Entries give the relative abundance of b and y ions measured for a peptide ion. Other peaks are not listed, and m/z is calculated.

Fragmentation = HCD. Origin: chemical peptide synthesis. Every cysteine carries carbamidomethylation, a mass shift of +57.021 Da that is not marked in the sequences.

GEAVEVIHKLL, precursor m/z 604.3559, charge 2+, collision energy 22
```
132.102 [30] (y1)
187.071 [100] (b2)
245.186 [170] (y2)
258.108 [200] (b3)
357.177 [150] (b4)
373.281 [130] (y3)
475.805 [80] (y8^2)
482.267 [110] (b9^2)
486.219 [70] (b5)
510.340 [170] (y4)
511.324 [260] (y9^2)
538.809 [999] (b10^2)
585.288 [100] (b6)
623.424 [110] (y5)
698.372 [90] (b7)
722.492 [120] (y6)
835.431 [100] (b8)
851.535 [310] (y7)
950.603 [60] (y8)
963.526 [250] (b9)
1021.640 [60] (y9)
```

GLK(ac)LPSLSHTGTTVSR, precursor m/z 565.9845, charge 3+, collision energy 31
```
171.113 [90] (b2)
175.119 [60] (y1)
341.218 [380] (b3)
429.725 [20] (y8^2)
473.241 [40] (y9^2)
529.783 [70] (y10^2)
563.315 [20] (y5)
573.299 [100] (y11^2)
620.336 [130] (y6)
621.826 [999] (y12^2)
678.367 [320] (y13^2)
721.384 [170] (y7)
763.420 [70] (y14^2)
858.443 [130] (y8)
945.475 [140] (y9)
1145.591 [40] (y11)
1242.644 [80] (y12)
```

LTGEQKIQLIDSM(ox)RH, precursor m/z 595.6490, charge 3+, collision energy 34
```
156.077 [410] (y1)
215.139 [639] (b2)
230.110 [20] (y3^2)
272.160 [20] (b3)
273.626 [110] (y4^2)
312.178 [110] (y2)
331.140 [90] (y5^2)
385.724 [20] (b7^2)
387.682 [110] (y6^2)
401.203 [50] (b4)
444.224 [80] (y7^2)
449.753 [80] (b8^2)
459.213 [60] (y3)
506.295 [20] (b9^2)
508.253 [50] (y8^2)
529.262 [70] (b5)
546.245 [589] (y4)
564.795 [60] (y9^2)
628.843 [180] (y10^2)
657.357 [350] (b6)
661.272 [999] (y5)
692.872 [120] (y11^2)
757.393 [50] (y12^2)
770.441 [160] (b7)
774.356 [559] (y6)
785.904 [569] (y13^2)
815.435 [40] (b14^2)
836.428 [460] (y14^2)
887.440 [370] (y7)
898.499 [290] (b8)
1011.583 [110] (b9)
1015.499 [420] (y8)
1128.583 [320] (y9)
1256.678 [60] (y10)
```

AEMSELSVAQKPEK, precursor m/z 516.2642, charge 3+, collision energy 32
```
147.113 [189] (y1)
187.108 [27] (y3^2)
201.087 [999] (b2)
276.155 [27] (y2)
332.127 [27] (b3)
350.703 [54] (y6^2)
373.208 [580] (y3)
400.237 [81] (y7^2)
443.753 [216] (y8^2)
500.295 [338] (y9^2)
501.303 [310] (y4)
564.817 [216] (y10^2)
608.333 [702] (y11^2)
629.362 [216] (y5)
636.319 [27] (b12^2)
673.853 [756] (y12^2)
700.399 [945] (y6)
738.374 [108] (y13^2)
799.467 [446] (y7)
886.499 [985] (y8)
999.583 [378] (y9)
1128.626 [135] (y10)
1215.658 [135] (y11)
```

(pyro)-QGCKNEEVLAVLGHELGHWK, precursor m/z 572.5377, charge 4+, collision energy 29
```
147.113 [30] (y1)
329.091 [70] (b3)
333.192 [110] (y2)
350.640 [70] (b6^2)
392.549 [20] (y10^3)
415.161 [120] (b7^2)
416.228 [10] (y11^3)
453.733 [70] (y7^2)
453.923 [70] (y12^3)
457.186 [40] (b4)
464.695 [50] (b8^2)
470.251 [20] (y3)
482.243 [210] (y8^2)
486.945 [10] (y13^3)
521.237 [40] (b9^2)
527.273 [50] (y4)
538.785 [370] (y9^2)
556.756 [20] (b10^2)
571.229 [60] (b5)
588.320 [509] (y10^2)
623.838 [999] (y11^2)
640.357 [40] (y5)
653.686 [20] (y17^3)
680.380 [729] (y12^2)
700.272 [200] (b6)
729.914 [190] (y13^2)
769.399 [50] (y6)
794.436 [20] (y14^2)
829.315 [390] (b7)
906.458 [30] (y7)
928.383 [280] (b8)
963.480 [90] (y8)
1041.467 [30] (b9)
1076.564 [50] (y9)
1112.504 [20] (b10)
```

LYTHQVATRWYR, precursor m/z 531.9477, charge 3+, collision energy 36
```
175.119 [240] (y1)
277.155 [110] (b2)
338.182 [20] (y2)
426.727 [50] (y6^2)
476.262 [200] (y7^2)
524.262 [90] (y3)
540.291 [659] (y8^2)
608.820 [549] (y9^2)
659.344 [999] (y10^2)
740.876 [320] (y11^2)
852.448 [30] (y6)
951.516 [30] (y7)
1079.574 [20] (y8)
```